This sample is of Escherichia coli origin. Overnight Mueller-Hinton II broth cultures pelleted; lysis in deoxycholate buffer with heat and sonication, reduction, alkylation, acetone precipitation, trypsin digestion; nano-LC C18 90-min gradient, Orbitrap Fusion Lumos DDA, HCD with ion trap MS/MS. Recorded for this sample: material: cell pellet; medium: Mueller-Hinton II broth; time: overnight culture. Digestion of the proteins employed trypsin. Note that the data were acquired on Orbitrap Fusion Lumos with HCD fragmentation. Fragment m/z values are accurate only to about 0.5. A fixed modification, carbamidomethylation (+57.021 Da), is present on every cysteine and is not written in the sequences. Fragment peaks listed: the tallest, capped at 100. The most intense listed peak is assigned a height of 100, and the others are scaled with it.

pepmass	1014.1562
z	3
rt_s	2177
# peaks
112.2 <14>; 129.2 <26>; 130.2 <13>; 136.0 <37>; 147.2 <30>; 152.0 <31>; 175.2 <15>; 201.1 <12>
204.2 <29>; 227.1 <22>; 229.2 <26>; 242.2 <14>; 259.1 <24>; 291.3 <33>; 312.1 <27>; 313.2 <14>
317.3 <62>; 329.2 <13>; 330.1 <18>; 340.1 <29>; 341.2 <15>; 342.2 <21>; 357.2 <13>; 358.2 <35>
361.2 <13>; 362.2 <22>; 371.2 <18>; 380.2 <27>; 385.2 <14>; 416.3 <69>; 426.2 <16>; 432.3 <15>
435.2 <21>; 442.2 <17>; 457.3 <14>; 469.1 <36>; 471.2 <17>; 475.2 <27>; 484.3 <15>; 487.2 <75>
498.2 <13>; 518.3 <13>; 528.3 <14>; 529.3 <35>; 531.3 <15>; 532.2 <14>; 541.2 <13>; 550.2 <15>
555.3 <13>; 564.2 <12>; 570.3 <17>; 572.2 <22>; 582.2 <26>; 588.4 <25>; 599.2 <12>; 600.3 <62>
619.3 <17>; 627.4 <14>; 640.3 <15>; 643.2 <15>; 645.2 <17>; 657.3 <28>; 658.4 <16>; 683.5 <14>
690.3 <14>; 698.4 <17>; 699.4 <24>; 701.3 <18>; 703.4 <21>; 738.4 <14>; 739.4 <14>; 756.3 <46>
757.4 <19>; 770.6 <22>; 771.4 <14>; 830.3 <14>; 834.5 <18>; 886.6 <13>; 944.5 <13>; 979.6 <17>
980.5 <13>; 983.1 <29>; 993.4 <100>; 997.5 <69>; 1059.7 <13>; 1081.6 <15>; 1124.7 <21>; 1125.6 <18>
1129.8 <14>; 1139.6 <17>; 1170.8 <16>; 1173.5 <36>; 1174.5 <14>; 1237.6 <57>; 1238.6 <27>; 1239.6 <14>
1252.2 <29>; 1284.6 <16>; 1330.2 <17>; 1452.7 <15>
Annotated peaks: 147.2 [y1 +K], 204.2 [y2 +G], 291.3 [y3 +S], 362.2 [y4 +A], 475.2 [y5 +L], 701.3 [y7 +PE], 435.2 [b3 +YRD], 564.2 [b4 +E], 1081.6 [b8], 1170.8 [b20 2+], 129.2 [y1-H2O], 683.5 [y7-H2O], 703.4 [b5-NH3], 136.0 [Y immonium]
Top hit: YRDERYPTQSPM[Oxidation]PLTVACASPELASGK
Certainty: 90%
Close rivals: n/a
Mods: oxidation on M12
Chemical formula: C130H206N36O44S2
Monoisotopic mass: 3039.4430 Da
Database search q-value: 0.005
Protein match: Ribonuclease E (rne, P21513)
Location: 815-841
Precursor neutral mass: 3039.447 Da
Order not fixed by the main ion series: Y1-D3, R5-T8, Q9-S20, P21-E22